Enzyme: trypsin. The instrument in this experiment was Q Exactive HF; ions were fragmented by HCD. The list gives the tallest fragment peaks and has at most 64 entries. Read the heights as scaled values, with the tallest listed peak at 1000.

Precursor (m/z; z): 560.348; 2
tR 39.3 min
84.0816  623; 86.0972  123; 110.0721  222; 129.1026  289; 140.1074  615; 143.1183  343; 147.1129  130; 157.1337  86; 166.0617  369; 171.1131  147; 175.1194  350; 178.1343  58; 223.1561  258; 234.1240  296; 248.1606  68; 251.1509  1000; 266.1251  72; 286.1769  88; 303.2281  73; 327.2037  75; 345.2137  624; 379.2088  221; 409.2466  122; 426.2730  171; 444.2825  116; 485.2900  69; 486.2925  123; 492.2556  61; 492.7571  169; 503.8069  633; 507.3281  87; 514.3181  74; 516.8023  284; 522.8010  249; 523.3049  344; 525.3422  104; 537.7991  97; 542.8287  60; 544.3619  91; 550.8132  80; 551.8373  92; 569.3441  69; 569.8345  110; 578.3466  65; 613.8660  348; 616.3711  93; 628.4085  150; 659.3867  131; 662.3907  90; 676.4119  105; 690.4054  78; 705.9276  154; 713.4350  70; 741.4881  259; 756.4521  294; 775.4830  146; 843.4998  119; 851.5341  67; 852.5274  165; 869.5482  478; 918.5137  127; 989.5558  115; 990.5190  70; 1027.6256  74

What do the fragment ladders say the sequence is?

The neutral mass is 1118.681 Da for the 2+ precursor at m/z 560.348.

y series, C-terminal end first, starting from the mass of water plus a proton (19.018):
y1 147.1129: +128.0951 = K
y2 248.1606: +101.0477 = T
y3 345.2137: +97.0531 = P
y4 444.2825: +99.0688 = V
y? 628.4085: +184.1260 = a gap consistent with A + L/I
y? 741.4881: +113.0796 = L/I
y? 869.5482: +128.0601 = Q
Remainder from the last y ion to MH+: 250.14 = a gap consistent with H + L/I

b series, N-terminal residue first, counted from a proton (1.007):
b2 251.1509: +250.1436 = a gap consistent with H + L/I
b3 379.2088: +128.0579 = Q
b? 676.4119: +297.2031 = an unresolved gap
b? 775.4830: +99.0711 = V
The last b ion falls 326.20 short of MH+ minus water, which corresponds to an unresolved gap

The steps fix {250.1436}QL{184.1260}VPTK, where a mass stands for residues that they leave open. Read L as L or I.

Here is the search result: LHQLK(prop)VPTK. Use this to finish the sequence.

250.1436: LH, 250.143 by calculation
184.1260: K(prop), 184.121 by calculation
Its calculated mass is 1118.681 Da, and the precursor gives 1118.681.

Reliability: 0.90
Fragment annotation:
84.08	Imm-K-NH3
86.10	Imm-L/I
110.07	Imm-H
129.10	y1-H2O
147.11	y1
223.16	a2
248.16	y2
251.15	b2
266.13	int HQ
327.20	y3-H2O
345.21	y3
379.21	b3
426.27	y4-H2O
444.28	y4
503.81	y8²⁺
525.34	int QLK(prop)V
551.84	p-NH3²⁺
628.41	y5
659.39	b5-NH3
676.41	b5
741.49	y6
775.48	b6
851.53	y7-H2O
852.53	y7-NH3
869.55	y7